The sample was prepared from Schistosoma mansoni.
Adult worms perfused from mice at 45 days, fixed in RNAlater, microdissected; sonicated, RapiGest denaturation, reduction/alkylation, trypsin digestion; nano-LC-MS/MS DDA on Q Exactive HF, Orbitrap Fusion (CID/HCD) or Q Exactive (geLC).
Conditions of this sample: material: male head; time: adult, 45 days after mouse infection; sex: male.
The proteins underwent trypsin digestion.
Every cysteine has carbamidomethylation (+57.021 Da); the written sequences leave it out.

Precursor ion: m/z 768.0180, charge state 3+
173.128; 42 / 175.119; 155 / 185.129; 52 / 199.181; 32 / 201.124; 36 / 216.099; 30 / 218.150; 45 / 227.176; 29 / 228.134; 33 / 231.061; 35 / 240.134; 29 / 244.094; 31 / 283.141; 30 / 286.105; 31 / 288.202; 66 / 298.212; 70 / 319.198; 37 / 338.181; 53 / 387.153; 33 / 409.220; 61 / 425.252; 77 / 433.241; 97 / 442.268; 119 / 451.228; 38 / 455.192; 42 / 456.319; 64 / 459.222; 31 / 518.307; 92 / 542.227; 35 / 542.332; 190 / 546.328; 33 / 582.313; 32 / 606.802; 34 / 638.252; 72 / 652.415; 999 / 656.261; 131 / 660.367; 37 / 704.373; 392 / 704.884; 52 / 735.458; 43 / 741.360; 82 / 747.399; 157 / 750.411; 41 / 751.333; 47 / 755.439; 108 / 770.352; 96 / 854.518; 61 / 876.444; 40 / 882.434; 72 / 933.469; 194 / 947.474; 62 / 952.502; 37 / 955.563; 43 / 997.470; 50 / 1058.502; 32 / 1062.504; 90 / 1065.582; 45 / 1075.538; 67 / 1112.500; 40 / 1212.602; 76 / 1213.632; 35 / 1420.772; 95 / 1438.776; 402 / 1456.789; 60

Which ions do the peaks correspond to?
933.47 = y9, 747.40 = y7, 656.26 = b6, 433.24 = y4, 1062.50 = y10, 882.43 = b8, 638.25 = b6-H2O, 997.47 = b9, 751.33 = b7-H2O, 218.15 = y2, 455.19 = b4, 1112.50 = b10, 876.44 = y8, 660.37 = y6, 319.20 = y3, 201.12 = y2-NH3, 542.23 = b5, 546.33 = y5

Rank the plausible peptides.
1) SETHSNIIDDQEGESNINTAK (prob. 99%)